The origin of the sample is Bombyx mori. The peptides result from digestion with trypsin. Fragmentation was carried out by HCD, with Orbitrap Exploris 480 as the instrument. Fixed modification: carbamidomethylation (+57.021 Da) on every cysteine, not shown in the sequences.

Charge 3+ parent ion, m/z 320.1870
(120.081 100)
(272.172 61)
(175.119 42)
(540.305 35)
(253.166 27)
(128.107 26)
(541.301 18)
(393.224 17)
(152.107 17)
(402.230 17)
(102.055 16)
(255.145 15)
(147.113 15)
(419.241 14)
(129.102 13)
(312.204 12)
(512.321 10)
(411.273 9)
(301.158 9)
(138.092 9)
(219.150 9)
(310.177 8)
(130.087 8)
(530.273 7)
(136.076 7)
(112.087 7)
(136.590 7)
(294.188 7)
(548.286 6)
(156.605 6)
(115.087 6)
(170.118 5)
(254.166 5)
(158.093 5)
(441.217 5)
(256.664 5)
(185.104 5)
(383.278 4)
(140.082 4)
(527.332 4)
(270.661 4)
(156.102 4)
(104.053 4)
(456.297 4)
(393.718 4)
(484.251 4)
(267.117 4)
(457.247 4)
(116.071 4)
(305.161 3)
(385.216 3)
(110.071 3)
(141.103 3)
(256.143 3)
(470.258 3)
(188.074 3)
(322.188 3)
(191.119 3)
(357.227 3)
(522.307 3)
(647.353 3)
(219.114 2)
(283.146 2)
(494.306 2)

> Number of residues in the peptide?
The peptide is 7 residues long.

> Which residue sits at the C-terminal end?
That is arginine (R).

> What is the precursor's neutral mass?
Result 957.539 Da; calc: (m/z − 1.00728) × 3.

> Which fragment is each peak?
175.119,y1 +R
272.172,y2 +P
136.590,y2(2+)
419.241,y3 +F
548.286,y4 +E
647.353,y5 +V
402.230,y6(2+) +R
156.102,b1 +(ac)-L
312.204,b2 +R
156.605,b2(2+)
411.273,b3 +V
270.661,b4(2+) +E
158.093,y1-NH3
255.145,y2-NH3
530.273,y4-H2O
393.224,y6-H2O(2+)
393.718,y6-NH3(2+)
522.307,b4-H2O
128.107,a1
383.278,a3
102.055,Imm-E
112.087,Imm-R-NH3
120.081,Imm-F

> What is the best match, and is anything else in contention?
1) (ac)-LRVEFPR 90%

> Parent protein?
RRM domain-containing protein (A0A8R2GAW3), residues 79 to 85.

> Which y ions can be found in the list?
y1, y2, y3, y4, y5 and y6.